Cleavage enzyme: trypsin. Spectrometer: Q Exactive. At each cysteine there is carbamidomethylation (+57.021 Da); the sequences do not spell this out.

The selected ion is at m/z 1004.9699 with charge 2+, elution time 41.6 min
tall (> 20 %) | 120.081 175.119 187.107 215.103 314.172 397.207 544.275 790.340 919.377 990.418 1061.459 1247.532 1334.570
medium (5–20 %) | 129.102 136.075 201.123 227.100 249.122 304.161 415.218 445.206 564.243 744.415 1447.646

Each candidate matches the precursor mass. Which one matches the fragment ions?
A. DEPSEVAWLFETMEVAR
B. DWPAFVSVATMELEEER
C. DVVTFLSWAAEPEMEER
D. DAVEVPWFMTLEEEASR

C, sequence DVVTFLSWAAEPEMEER.

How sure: 99%
Marked peaks: 790.340 [y6+], 1061.459 [y9+], 990.418 [y8+], 1334.570 [y11+], 215.103 [b2+], 175.119 [y1+], 1247.532 [y10+], 544.275 [b5-H2O+], 187.107 [a2+], 397.207 [b4-H2O+], 919.377 [y7+], 314.172 [b3+], 120.081 [imm(F)], 201.123 [int VT], 1447.646 [y12+], 564.243 [y4+], 304.161 [y2+], 415.218 [b4+], 249.122 [int TF], 227.100 [int EP]